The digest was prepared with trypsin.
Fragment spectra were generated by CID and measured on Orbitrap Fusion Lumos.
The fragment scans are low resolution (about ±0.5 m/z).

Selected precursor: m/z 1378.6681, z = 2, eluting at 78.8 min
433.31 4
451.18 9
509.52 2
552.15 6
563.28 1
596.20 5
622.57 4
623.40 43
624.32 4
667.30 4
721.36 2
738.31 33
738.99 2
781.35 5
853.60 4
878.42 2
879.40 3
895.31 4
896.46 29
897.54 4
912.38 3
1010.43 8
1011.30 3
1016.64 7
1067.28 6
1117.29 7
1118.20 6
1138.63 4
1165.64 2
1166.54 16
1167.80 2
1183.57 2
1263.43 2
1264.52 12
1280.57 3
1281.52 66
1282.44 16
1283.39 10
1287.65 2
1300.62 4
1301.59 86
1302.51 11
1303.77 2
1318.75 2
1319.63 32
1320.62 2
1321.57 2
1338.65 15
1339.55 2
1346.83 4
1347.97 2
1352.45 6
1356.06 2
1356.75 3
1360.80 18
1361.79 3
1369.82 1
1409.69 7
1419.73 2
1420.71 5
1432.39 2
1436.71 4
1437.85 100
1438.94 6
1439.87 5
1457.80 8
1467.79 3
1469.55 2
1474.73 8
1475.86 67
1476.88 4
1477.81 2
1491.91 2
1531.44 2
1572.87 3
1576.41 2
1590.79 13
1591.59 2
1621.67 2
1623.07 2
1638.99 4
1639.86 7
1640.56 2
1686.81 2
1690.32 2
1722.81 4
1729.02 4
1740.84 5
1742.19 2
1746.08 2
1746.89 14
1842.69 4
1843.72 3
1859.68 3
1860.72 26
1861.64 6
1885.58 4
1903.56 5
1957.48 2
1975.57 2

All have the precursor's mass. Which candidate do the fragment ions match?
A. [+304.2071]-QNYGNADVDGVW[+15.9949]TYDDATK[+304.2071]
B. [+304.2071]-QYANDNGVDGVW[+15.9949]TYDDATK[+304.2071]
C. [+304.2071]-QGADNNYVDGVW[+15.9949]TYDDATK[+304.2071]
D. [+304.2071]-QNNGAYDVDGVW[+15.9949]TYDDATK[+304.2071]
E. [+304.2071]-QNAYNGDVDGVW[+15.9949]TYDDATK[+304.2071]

Choose B, [+304.2071]-QYANDNGVDGVW[+15.9949]TYDDATK[+304.2071]. Ion matches (b and y): 20 for A, 28 for B, 20 for C, 20 for D and 24 for E.

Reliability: good, 90%
Peaks accounted for: y1 451.18, b2 596.20, y3 623.40, y3 13C 624.32, b3 667.30, y4 738.31, b4 781.35, y5 853.60, b5-NH3 879.40, b5 896.46, b5 13C 897.54, b6 1010.43, b6 13C 1011.30, y6 1016.64, a8 1138.63, b8 1166.54, b9-NH3 1264.52, b9 1281.52, b9 13C 1282.44, y8-H2O 1301.59, y8-H2O 13C 1302.51, y8 1319.63, b10 1338.65, b10 13C 1339.55, a11 1409.69, b11-H2O 1419.73, b11-NH3 1420.71, b11 1437.85, b11 13C 1438.94, y10-H2O 1457.80, y10 1475.86, y10 13C 1476.88, y11-H2O 1572.87, y11 1590.79, b12 1639.86, b13-H2O 1722.81, b13 1740.84, y13 1746.89, y14 1860.72, y14 13C 1861.64